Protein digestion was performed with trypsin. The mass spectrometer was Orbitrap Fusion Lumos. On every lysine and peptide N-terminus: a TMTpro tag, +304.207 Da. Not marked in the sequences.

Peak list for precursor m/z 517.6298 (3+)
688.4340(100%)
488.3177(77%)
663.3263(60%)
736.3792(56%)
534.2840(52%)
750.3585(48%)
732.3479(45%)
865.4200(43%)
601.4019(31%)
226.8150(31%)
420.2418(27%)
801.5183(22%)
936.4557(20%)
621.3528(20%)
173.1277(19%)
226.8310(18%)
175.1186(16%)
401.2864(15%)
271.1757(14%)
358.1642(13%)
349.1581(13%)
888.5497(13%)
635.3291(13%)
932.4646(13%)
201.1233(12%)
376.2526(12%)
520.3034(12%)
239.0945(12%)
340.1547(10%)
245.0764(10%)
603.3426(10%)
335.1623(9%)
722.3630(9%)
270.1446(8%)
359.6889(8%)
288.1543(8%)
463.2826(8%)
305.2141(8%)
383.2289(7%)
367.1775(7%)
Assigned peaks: 175.1186 y1+ +R; 401.2864 y3+ +IL; 488.3177 y4+ +S; 601.4019 y5+ +L; 688.4340 y6+ +S; 801.5183 y7+ +L; 888.5497 y8+ +S; 420.2418 b1+ +D; 534.2840 b2+ +N; 663.3263 b3+ +E; 750.3585 b4+ +S; 271.1757 y2-NH3+; 732.3479 b4-H2O+; 932.4646 b6-H2O+; 635.3291 a3+; 722.3630 a4+; 173.1277 int(SL-CO); 201.1233 int(SL); 270.1446 int(SLS-H2O); 288.1543 int(SLS); 305.2141 tag ion
Proposed peptide: DNESLSLSILR
Conf.: 0.99
Elemental formula: C60[13C]7H116N16[15N]2O23
Calculated monoisotopic mass: 1549.8636 Da
Precursor mass error: +2.5 ppm
Cleavages seen: 9 of 10
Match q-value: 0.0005
Order not fixed by the main ion series: none